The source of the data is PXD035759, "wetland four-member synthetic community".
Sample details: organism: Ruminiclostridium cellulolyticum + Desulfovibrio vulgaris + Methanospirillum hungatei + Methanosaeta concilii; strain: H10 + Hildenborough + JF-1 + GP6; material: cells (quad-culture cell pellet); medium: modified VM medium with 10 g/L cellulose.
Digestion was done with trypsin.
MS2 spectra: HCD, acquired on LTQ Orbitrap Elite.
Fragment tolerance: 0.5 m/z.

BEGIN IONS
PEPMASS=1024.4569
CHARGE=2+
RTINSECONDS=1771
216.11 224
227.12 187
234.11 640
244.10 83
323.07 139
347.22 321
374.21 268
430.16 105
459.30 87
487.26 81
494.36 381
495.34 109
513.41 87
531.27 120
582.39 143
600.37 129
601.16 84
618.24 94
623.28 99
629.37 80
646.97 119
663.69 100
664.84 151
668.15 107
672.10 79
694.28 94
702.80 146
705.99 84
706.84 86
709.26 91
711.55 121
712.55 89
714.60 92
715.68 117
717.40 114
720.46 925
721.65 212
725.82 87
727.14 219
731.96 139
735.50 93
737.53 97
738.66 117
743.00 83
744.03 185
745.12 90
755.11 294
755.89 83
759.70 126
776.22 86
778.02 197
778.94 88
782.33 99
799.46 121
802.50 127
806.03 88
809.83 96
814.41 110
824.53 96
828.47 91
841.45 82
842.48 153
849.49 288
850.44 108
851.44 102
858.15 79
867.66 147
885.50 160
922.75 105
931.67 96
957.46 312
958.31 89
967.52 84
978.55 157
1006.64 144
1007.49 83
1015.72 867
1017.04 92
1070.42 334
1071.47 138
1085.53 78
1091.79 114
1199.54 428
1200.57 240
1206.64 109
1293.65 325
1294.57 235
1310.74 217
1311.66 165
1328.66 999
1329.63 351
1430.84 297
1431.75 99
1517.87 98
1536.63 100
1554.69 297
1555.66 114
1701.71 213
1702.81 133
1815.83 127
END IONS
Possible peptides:
1. DAQDTSHSDIEEPEFISK	high
Modifications: none | Chemical formula: C86H130N22O36 | Error: -1.3 ppm | Intensity explained: 58% | Bonds covered: 15 of 17 | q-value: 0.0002 | Protein: Pyruvate:ferredoxin oxidoreductase (Ccel_1164, B8I021) | Taxon: Ruminiclostridium cellulolyticum
Matched peaks:
* 1328.66 = b12+
* 720.46 = y6+
* 1015.72 = parent-H2O++
* 234.11 = y2+
* 1199.54 = b11+
* 494.36 = y4+
* 1329.63 = b12+ isotope
* 1070.42 = b10+
* 1293.65 = y11+
* 347.22 = y3+
* 957.46 = b9+
* 1554.69 = b14+
* 1430.84 = y12+
* 849.49 = y7+
* 1200.57 = b11+ isotope
* 1294.57 = y11+ isotope
* 1701.71 = b15+
* 721.65 = y6+ isotope
* 778.02 = b14++
* 978.55 = y8+
* 867.66 = y15++
* 1071.47 = b10+ isotope
* 1702.81 = b15+ isotope
* 600.37 = b6-H2O+ or b11++
* 531.27 = b5+
* 1555.66 = b14+ isotope
* 814.41 = a8+
* 495.34 = y4+ isotope
* 1206.64 = y10+
* 850.44 = y7+ isotope
* 430.16 = b4+
* 1536.63 = b14-H2O+
* 623.28 = y5+
* 1431.75 = y12+ isotope
* 1517.87 = y13+
* 931.67 = y16++
* 618.24 = b6+
* 958.31 = b9+ isotope